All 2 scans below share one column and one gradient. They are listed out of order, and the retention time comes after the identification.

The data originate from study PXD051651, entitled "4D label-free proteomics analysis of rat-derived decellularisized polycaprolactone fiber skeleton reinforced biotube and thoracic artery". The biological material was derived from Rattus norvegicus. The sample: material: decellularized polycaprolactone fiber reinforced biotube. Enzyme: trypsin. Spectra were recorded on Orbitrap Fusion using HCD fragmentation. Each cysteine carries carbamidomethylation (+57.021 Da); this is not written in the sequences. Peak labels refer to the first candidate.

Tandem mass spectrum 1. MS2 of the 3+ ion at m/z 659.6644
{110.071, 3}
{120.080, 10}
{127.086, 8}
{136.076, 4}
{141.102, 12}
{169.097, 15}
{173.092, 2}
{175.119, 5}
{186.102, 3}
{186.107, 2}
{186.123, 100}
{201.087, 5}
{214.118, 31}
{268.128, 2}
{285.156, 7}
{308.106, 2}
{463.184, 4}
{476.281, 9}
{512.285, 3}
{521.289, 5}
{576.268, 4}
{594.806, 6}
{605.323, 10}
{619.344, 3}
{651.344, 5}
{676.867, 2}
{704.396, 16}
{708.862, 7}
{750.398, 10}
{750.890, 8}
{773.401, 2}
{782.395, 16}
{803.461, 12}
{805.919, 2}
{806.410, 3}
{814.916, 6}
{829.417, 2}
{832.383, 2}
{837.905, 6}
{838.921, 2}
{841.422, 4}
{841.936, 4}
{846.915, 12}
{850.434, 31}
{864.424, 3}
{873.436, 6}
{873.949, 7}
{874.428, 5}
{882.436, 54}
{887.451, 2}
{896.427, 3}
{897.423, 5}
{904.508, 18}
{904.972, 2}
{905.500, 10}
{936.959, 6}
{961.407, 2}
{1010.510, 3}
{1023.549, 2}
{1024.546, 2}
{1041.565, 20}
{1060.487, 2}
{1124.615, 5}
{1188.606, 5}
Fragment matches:
y_1 +R	175.119
y_4 +SLT	476.281
y_5 +E	605.323
y_6 +V	704.396
y_7 +V	803.461
y_8 +T	904.508
y_9 +H	1041.565
y_9^2+	521.289
y_10 +M[Oxidation]	1188.606
y_10^2+	594.806
y_11^2+ +L	651.344
y_12^2+ +D	708.862
y_13^2+ +F	782.395
y_14^2+ +E	846.915
y_15^2+ +A	882.436
b_2 +NV	214.118
b_3 +A	285.156
y_9-H2O	1023.549
y_9-NH3	1024.546
y_9-H2O^2+	512.285
y_11-CH4SO^2+	619.344
y_13-CH4SO^2+	750.398
y_14-CH4SO^2+	814.916
y_14-H2O^2+	837.905
y_15-CH4SO^2+	850.434
y_15-H2O^2+	873.436
b_3-NH3	268.128
a_2	186.123
int. AE-CO	173.092
int. AE	201.087
int. AEFD	463.184
H immonium	110.071
F immonium	120.080
Peptide call: NVAEFDLM[Oxidation]HTVVESLTR
Probability correct: 99%
Recorded at 76.8 min

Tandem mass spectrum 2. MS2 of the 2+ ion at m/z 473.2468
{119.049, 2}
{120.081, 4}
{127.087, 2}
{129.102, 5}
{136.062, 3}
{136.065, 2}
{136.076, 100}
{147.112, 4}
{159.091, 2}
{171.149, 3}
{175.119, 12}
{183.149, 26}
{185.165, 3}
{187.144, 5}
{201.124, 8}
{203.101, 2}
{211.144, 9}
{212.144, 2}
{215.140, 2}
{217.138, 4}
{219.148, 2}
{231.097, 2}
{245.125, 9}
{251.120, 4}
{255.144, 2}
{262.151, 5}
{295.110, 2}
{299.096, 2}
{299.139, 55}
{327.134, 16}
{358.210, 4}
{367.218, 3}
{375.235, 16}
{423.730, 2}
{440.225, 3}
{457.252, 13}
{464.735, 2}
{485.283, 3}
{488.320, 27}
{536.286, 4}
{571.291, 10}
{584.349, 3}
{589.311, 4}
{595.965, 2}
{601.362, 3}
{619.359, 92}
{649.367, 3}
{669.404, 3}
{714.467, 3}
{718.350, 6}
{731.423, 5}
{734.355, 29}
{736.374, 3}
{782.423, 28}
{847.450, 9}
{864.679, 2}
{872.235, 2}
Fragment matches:
y_1 +R	175.119
y_2 +S	262.151
y_3 +I	375.235
y_4 +I	488.320
y_5 +M	619.359
y_6 +Y	782.423
b_2 +YY	327.134
y_2-NH3	245.125
y_3-NH3	358.210
a_2	299.139
p-NH3^2+	464.735
int. IS	201.124
int. YM	295.110
Y immonium	136.076
Peptide call: YYMIISR
Probability correct: 99%
Recorded at 42.3 min